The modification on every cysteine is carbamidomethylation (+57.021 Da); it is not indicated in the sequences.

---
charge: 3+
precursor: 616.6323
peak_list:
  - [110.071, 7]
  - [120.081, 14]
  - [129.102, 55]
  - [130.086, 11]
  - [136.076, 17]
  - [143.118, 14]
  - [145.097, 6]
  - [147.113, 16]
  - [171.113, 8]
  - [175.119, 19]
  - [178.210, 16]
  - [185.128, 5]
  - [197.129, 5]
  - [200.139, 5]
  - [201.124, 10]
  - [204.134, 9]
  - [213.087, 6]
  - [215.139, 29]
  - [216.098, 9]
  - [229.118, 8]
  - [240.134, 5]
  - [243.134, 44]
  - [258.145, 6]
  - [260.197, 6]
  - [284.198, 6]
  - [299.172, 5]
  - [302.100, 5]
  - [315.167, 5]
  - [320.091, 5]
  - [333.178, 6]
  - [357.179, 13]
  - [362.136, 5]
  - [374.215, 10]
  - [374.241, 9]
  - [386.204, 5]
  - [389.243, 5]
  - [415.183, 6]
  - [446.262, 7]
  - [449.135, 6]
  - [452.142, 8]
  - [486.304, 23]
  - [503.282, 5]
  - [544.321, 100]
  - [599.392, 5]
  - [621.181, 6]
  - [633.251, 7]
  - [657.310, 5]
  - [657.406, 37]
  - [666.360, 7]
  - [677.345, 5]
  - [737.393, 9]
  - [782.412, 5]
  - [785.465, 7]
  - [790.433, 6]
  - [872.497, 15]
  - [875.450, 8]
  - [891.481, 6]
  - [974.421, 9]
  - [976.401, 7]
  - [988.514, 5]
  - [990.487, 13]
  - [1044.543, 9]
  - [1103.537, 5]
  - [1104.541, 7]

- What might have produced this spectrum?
  LEIDGEM[Oxidation]GDSQIGLQAR
Confidence: very strong, 99%
Other candidates: none found

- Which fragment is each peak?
  544.321  y5+
243.134  b2+
657.406  y6+
215.139  a2+
175.119  y1+
872.497  y8+
374.215  y3+
1044.543  y10+
785.465  y7+
976.401  b9+
284.198  internal IGL
415.183  internal EIDG
449.135  internal DGEM[Oxidation]
320.091  internal M[Oxidation]GD
386.204  internal SQIG
302.100  internal DGE
657.310  b6+
299.172  internal QIG

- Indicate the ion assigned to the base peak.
  The ion observed at m/z 544.321 is y5+. It represents the last 5 residues (GLQAR), charge 1+.

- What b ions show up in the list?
  b2, b6 and b9.

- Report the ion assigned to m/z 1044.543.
  m/z: 1044.543 | Ion: y10+ | Description: the last 10 residues (GDSQIGLQAR), charge 1+